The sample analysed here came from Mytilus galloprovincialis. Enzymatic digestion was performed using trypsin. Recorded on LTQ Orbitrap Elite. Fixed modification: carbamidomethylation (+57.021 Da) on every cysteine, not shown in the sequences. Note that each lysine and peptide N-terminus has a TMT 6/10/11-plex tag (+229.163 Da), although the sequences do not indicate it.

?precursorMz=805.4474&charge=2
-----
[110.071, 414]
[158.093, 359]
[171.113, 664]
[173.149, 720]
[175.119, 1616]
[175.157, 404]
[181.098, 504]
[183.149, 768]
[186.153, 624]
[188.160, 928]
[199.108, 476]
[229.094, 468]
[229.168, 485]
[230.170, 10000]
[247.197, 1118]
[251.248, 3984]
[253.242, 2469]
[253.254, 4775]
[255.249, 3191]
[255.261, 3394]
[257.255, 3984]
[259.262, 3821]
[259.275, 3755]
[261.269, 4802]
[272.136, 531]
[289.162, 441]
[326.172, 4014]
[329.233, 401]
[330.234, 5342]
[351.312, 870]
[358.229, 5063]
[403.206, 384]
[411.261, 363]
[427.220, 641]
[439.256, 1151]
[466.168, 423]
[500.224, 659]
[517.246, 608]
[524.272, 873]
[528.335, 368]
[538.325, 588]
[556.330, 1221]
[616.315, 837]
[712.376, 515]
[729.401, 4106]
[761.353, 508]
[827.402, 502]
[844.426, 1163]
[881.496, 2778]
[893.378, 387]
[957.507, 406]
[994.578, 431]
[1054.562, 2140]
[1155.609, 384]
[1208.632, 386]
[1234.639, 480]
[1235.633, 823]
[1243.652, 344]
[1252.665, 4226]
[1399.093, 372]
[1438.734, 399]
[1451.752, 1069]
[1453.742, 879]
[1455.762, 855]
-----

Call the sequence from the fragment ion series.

The precursor is at m/z 805.4474, its charge is 2+, and its neutral mass is 1608.880 Da.

y fragments, read from the C-terminus, starting with one water and one proton (19.018):
y1 175.119: +156.101 = R
y2 289.162: +114.043 = N
y3 403.206: +114.044 = N
y4 517.246: +114.040 = N
y5 616.315: +99.069 = V
y6 729.401: +113.086 = L/I
y7 844.426: +115.025 = D
y8 957.507: +113.081 = L/I
y9 1054.562: +97.055 = P
y10 1155.609: +101.047 = T
y11 1252.665: +97.056 = P
From the final y ion to the whole peptide (MH+): 357.22 = Q with the terminal +229.16

Stepping through the b ions from the N-terminus, beginning from a proton (1.007):
b1 358.229: +357.222 = Q with the terminal +229.16
b3 556.330: +198.101 = maybe P + T; order not shown
b 881.496: +325.166 = a gap (residues unknown)
b 994.578: +113.082 = L/I

The match is the peptide QPTPIDIVNNNR. Its calculated mass is 1608.879 Da. These steps cannot tell L from I.

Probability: 0.99
Fragment annotation: 230.17 [cleaved tag], 330.23 [a1], 358.23 [b1], 1252.67 [y11], 729.40 [y6], 326.17 [PID internal], 881.50 [b6], 1054.56 [y9], 175.12 [y1], 556.33 [b3], 844.43 [y7], 439.26 [PIDI internal], 524.27 [PTPID internal], 616.32 [y5], 1235.63 [y11-NH3], 500.22 [y4-NH3], 427.22 [TPID internal], 517.25 [y4], 538.33 [b3-H2O], 272.14 [y2-NH3], 712.38 [y6-NH3], 827.40 [y7-NH3], 289.16 [y2], 994.58 [b7], 957.51 [y8], 1155.61 [y10], 403.21 [y3], 528.34 [a3], 158.09 [y1-NH3]